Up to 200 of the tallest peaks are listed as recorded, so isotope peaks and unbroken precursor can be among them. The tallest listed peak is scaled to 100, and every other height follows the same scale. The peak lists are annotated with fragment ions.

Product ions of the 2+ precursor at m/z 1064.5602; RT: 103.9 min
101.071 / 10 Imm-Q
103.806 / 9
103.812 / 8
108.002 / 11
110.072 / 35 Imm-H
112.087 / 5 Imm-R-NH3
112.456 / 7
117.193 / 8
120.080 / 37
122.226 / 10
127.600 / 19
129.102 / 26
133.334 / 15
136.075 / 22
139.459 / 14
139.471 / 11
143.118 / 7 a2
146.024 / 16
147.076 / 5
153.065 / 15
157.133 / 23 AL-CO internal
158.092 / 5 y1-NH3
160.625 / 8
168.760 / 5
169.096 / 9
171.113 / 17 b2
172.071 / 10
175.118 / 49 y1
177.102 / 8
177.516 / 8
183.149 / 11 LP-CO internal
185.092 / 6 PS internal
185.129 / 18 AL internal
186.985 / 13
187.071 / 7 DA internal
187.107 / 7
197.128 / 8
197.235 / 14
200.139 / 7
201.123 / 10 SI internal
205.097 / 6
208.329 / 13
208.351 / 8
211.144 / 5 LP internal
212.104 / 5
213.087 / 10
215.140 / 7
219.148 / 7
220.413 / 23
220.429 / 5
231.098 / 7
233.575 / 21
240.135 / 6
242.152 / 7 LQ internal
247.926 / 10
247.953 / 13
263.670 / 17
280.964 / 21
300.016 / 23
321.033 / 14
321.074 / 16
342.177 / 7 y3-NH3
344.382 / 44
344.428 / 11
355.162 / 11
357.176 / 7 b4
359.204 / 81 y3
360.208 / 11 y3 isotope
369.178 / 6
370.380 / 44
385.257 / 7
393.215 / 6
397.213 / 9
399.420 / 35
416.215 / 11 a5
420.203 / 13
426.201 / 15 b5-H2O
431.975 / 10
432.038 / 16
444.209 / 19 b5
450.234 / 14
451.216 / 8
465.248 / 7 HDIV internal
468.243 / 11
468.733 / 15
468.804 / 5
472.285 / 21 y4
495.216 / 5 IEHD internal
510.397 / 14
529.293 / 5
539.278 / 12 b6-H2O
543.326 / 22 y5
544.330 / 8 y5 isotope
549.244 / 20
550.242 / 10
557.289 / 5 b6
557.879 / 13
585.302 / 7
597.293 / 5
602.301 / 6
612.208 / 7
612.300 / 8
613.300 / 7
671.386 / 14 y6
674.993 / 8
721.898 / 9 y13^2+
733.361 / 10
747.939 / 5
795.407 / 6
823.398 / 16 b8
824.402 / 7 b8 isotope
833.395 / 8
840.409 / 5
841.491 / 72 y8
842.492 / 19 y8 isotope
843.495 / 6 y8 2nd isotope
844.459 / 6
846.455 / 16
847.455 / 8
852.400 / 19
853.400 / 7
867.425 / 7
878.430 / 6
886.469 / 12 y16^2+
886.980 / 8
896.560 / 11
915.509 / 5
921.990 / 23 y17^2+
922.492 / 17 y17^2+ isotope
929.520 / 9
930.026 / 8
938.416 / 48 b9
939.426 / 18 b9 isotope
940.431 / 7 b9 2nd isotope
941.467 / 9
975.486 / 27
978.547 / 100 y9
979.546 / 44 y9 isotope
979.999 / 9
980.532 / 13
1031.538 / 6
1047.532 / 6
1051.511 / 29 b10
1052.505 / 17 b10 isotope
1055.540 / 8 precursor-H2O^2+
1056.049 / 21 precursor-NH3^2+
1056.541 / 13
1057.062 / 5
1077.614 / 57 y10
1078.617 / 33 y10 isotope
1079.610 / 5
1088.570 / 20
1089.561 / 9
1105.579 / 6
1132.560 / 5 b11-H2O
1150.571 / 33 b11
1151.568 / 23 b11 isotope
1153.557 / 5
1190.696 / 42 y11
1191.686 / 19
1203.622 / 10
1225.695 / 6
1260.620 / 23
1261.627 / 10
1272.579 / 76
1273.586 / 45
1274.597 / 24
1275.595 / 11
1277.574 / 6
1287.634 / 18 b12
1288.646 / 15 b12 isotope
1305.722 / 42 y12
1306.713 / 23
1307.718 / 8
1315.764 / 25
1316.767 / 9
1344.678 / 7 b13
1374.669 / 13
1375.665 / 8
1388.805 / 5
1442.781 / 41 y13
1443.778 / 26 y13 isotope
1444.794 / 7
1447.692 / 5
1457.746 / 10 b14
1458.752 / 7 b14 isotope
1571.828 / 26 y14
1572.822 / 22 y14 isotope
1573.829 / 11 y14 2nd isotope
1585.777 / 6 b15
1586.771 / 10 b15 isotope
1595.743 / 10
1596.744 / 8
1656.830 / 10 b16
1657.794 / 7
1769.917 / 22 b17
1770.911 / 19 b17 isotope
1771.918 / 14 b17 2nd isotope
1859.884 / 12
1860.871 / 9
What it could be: {"GLDASIEHDIVHGLQALPSR": "99%"}
Mods: none | Chemical formula: C92H150N28O30 | Calculated mass: 2127.1073 Da | Share of listed intensity explained: 47% | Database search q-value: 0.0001 | Precursor neutral mass: 2127.106 Da | Stretches of unproven order: G1-L2, P18-S19

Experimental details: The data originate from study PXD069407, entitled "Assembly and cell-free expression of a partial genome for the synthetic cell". Conditions of this sample: material: cell-free expression reaction (PURE system); time: 16 h at 37 °C; extract: tryptic digest. Digestion enzyme: trypsin. The instrument was Q Exactive.